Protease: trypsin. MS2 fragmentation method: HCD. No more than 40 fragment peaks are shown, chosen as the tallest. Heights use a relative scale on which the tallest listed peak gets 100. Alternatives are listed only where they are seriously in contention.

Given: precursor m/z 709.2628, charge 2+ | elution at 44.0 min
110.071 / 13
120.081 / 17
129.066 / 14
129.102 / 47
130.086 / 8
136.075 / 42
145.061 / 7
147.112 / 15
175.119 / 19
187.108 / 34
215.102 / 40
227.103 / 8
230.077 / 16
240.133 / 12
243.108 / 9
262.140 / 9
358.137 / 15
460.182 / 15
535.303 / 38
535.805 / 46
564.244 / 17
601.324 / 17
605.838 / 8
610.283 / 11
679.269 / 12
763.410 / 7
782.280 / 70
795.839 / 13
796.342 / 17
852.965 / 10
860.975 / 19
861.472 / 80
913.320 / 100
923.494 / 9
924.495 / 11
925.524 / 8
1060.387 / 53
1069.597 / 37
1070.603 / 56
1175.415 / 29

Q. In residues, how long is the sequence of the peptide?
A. 12 residues.

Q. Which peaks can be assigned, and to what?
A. 175.119 y1, 564.244 y4, 679.269 y5, 782.280 y6, 913.320 y7, 1060.387 y8, 1175.415 y9, 129.066 b2, 243.108 b3, 358.137 b4, 120.081 immonium F

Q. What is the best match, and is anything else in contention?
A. GANDFMCDEMER
ID confidence: confident, 99%

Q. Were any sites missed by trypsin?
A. None were missed.

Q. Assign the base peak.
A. The ion at m/z 913.320 is y7, corresponding to the last 7 residues (MCDEMER), charge 1+.

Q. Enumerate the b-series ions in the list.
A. b2, b3 and b4.

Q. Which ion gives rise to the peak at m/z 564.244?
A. The peak at m/z 564.244 is assigned to y4, which represents the last 4 residues (EMER), charge 1+.